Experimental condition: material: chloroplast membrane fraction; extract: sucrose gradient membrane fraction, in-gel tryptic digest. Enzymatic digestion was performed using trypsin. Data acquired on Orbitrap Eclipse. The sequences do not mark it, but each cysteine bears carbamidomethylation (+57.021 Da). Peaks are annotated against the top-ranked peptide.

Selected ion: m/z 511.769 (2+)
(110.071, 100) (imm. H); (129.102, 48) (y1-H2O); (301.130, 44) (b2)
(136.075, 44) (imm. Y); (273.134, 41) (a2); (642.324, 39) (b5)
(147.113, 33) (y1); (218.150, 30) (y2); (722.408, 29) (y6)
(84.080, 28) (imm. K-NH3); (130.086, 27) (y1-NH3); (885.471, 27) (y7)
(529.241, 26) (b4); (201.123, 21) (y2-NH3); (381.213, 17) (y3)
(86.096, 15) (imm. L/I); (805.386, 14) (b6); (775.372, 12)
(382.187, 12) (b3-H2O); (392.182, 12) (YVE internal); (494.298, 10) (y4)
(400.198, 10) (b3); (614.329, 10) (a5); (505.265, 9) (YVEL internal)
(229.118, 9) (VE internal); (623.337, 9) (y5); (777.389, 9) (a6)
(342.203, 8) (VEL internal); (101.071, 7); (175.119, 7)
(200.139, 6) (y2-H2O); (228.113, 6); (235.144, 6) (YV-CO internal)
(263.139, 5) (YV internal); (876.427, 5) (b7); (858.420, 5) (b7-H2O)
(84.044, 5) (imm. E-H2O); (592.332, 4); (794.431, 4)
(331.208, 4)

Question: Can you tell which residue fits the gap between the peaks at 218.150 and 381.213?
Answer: A gap of 163.063 fits tyrosine (Y), residue mass 163.063.

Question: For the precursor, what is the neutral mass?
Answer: Mass (neutral) 1021.523 Da, computed as (m/z − 1.00728) × 2.

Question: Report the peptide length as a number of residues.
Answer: Number of residues: 8.

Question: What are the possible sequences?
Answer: HYVELYAK - confident

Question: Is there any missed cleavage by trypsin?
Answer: It has none.